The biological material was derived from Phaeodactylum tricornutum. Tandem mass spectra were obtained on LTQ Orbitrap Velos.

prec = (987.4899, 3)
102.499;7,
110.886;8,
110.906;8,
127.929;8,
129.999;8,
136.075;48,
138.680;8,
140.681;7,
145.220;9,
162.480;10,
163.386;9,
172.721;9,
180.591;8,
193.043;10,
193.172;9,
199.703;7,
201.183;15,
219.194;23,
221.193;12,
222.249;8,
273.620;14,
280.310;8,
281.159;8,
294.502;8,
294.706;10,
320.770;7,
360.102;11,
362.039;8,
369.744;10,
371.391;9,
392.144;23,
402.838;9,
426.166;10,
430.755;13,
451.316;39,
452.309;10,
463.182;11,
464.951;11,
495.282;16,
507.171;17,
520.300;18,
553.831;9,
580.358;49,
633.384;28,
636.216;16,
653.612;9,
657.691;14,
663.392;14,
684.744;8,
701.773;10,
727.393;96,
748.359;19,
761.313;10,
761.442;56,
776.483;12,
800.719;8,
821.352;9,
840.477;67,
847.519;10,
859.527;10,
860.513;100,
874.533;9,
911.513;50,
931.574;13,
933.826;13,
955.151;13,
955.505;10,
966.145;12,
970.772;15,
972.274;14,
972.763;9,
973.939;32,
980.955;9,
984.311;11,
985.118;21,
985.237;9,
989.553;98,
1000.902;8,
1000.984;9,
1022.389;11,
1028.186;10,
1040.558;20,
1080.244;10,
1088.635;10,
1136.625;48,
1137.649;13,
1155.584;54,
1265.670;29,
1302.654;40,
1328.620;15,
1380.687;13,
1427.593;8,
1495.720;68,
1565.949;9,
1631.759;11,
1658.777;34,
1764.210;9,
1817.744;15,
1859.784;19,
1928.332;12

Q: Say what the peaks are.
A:
m/z 451.316: y_1 +K(+304.21)
m/z 580.358: y_2 +E
m/z 727.393: y_3 +M(+15.99)
m/z 840.477: y_4 +L
m/z 911.513: y_5 +A
m/z 1040.558: y_6 +E
m/z 1155.584: y_7 +D
m/z 1302.654: y_8 +F
m/z 520.300: b_2 +(+304.21)-SQ
m/z 633.384: b_3 +L
m/z 761.442: b_4 +Q
m/z 860.513: b_5 +V
m/z 989.553: b_6 +E
m/z 1136.625: b_7 +F
m/z 1265.670: b_8 +E
m/z 1380.687: b_9 +D
m/z 1495.720: b_10 +D
m/z 1658.777: b_11 +Y
m/z 663.392: y_3-CH4SO
m/z 776.483: y_4-CH4SO
m/z 847.519: y_5-CH4SO
m/z 1631.759: y_11-CH4SO
m/z 966.145: precursor-CH4SO³⁺
m/z 360.102: EDD internal
m/z 392.144: FED internal
m/z 426.166: DYF internal
m/z 463.182: FDEA internal
m/z 507.171: FEDD internal
m/z 136.075: imm(Y)

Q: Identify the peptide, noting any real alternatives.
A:
1. (+304.21)-SQLQVEFEDDYFDEALM(+15.99)EK(+304.21): 0.99

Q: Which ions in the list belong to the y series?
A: y1, y2, y3, y4, y5, y6, y7 and y8.

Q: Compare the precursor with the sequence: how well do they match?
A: The calculated value is m/z 987.4826, and the resulting error is +7.4 ppm.